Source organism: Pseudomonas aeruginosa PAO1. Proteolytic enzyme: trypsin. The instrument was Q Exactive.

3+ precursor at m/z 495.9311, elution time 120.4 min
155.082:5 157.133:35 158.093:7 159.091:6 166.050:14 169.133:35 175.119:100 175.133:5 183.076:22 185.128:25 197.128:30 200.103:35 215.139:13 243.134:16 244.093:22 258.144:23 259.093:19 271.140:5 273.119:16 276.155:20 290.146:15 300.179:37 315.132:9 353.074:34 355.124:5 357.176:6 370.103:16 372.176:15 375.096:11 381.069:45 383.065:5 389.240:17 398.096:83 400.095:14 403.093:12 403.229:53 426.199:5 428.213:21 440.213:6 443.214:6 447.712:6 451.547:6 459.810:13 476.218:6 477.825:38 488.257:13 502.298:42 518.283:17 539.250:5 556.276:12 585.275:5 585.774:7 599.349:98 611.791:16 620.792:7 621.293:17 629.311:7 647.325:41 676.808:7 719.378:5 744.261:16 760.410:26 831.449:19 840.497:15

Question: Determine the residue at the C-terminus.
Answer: K (lysine).

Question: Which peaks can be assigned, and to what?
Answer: a2 at 157.133, b2 at 185.128, int. DAG at 244.093, y2-H2O at 258.144, y2 at 276.155, int. AQD at 315.132, int. LEE at 372.176, y3 at 389.240, b4 at 428.213, int. ALEE at 443.214, y4 at 518.283, b6-NH3 at 539.250, b6 at 556.276, y5-H2O at 629.311, y5 at 647.325, y6 at 760.410, y7 at 831.449

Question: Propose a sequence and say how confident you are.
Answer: LAQDAGVALEEIEK [99%]

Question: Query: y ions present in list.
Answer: y2, y3, y4, y5, y6 and y7.

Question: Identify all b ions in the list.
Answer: b2, b4 and b6.

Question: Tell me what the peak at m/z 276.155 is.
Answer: m/z 276.155 is identified as y2, representing the last 2 residues (EK), charge 1+.